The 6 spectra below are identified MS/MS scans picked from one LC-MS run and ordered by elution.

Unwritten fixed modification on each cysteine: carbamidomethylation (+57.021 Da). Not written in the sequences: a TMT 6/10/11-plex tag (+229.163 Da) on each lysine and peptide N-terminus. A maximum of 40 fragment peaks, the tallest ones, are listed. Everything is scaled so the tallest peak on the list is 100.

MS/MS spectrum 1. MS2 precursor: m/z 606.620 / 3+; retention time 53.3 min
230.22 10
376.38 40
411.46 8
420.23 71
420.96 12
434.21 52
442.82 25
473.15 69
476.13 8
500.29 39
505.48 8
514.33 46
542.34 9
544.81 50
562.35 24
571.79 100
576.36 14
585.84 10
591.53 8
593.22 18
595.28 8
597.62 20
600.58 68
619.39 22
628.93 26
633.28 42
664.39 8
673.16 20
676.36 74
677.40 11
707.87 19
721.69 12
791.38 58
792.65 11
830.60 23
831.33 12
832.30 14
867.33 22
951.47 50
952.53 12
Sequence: QDCPHCN(deam)GGWK - 0.99
Ion assignments: 376.38 y1+, 562.35 y2+, 619.39 y3+, 676.36 y4+, 791.38 y5+, 951.47 y6+, 476.13 y6++, 544.81 y7++, 593.22 y8++, 673.16 y9++, 473.15 b2+, 633.28 b3+, 867.33 b5+, 434.21 b5++, 514.33 b6++, 571.79 b7++, 628.93 b9++, 721.69 b10++, 677.40 y4+ 13C, 952.53 y6+ 13C

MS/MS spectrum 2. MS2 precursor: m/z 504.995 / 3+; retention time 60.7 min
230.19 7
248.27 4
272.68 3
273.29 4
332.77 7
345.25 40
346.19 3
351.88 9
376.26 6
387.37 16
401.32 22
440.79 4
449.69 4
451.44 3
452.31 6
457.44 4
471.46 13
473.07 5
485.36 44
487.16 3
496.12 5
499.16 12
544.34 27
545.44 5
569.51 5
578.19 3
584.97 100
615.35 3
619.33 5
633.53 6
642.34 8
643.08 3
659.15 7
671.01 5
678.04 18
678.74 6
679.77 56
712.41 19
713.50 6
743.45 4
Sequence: N(deam)KVPAPAK - 0.99
Ion assignments: 376.26 y1+, 544.34 y3+, 615.35 y4+, 712.41 y5+, 584.97 y7++, 345.25 b1+, 351.88 b2++, 401.32 b3++, 485.36 b5++, 569.51 b7++, 499.16 precursor-H2O+++, 545.44 y3+ 13C, 713.50 y5+ 13C

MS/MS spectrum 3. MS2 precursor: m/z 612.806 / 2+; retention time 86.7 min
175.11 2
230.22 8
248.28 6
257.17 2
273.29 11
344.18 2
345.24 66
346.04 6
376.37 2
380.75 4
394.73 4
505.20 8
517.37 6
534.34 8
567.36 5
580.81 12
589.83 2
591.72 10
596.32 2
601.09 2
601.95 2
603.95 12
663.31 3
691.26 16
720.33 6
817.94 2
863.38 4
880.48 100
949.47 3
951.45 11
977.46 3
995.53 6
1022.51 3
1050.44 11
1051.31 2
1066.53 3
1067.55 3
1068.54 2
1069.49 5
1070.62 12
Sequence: N(deam)CWPYVR - 0.99
Ion assignments: 175.11 y1+, 534.34 y4+, 720.33 y5+, 880.48 y6+, 345.24 b1+, 505.20 b2+, 691.26 b3+, 951.45 b5+, 1050.44 b6+, 257.17 y2-NH3+, 517.37 y4-NH3+, 863.38 y6-NH3+, 663.31 a3+, 1022.51 a6+, 603.95 precursor-H2O++, 1051.31 b6+ 13C

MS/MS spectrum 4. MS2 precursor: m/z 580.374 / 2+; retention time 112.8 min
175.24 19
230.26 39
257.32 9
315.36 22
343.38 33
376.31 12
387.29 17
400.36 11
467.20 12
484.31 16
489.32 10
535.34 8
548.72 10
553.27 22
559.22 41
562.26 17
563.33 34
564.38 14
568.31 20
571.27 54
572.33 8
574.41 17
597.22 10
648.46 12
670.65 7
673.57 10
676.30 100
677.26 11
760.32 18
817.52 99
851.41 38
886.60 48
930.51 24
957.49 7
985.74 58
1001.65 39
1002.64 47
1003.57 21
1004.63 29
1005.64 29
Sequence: LGYLPIVR - 0.99
Ion assignments: 175.24 y1+, 387.29 y3+, 484.31 y4+, 597.22 y5+, 760.32 y6+, 817.52 y7+, 343.38 b1+, 400.36 b2+, 563.33 b3+, 676.30 b4+, 886.60 b6+, 985.74 b7+, 257.32 y2-NH3+, 315.36 a1+, 535.34 a3+, 648.46 a4+, 957.49 a7+, 571.27 precursor-H2O++, 564.38 b3+ 13C, 677.26 b4+ 13C

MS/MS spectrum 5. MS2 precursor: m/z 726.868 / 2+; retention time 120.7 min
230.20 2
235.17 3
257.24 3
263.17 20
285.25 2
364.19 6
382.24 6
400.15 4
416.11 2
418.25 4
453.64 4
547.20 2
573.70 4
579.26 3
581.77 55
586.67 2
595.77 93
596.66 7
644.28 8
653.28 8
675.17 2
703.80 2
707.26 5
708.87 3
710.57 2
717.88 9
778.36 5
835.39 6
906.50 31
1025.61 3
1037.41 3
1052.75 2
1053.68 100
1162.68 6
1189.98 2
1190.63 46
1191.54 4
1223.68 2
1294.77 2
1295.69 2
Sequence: WYQAGAFHPF - 0.99
Ion assignments: 263.17 y2+, 400.15 y3+, 547.20 y4+, 675.17 y6+, 1037.41 y9+, 579.26 b2+, 707.26 b3+, 778.36 b4+, 835.39 b5+, 906.50 b6+, 1053.68 b7+, 1190.63 b8+, 595.77 b8++, 644.28 b9++, 382.24 y3-H2O+, 1025.61 a7+, 1162.68 a8+, 717.88 precursor-H2O++, 1191.54 b8+ 13C

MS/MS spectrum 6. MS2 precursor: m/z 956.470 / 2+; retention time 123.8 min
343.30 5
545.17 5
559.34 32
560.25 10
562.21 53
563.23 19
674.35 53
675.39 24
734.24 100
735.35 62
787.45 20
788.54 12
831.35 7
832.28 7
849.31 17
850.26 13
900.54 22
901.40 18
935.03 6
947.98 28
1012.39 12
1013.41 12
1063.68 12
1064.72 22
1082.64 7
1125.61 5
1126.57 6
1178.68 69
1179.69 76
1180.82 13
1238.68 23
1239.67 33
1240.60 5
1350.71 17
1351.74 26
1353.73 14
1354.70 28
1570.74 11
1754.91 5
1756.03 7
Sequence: LTDDLIYN(deam)GDNWSR - 0.99
Ion assignments: 562.21 y4+, 734.24 y6+, 849.31 y7+, 1012.39 y8+, 1125.61 y9+, 1238.68 y10+, 1353.73 y11+, 343.30 b1+, 559.34 b3+, 674.35 b4+, 787.45 b5+, 900.54 b6+, 1063.68 b7+, 1178.68 b8+, 1350.71 b10+, 545.17 y4-NH3+, 831.35 y7-H2O+, 832.28 y7-NH3+, 560.25 b3+ 13C, 563.23 y4+ 13C, 675.39 b4+ 13C, 735.35 y6+ 13C, 788.54 b5+ 13C

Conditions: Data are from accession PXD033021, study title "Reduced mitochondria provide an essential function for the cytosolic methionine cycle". The sample was sourced from Paratrimastix pyriformis. Sample conditions: material: cells; tmt channels: differential centrifugation subcellular fractions (LOPIT). Proteins were proteolysed with trypsin. Spectra from Orbitrap Fusion, fragmentation method CID. Fragment masses are of low resolution, good to about 0.5 m/z.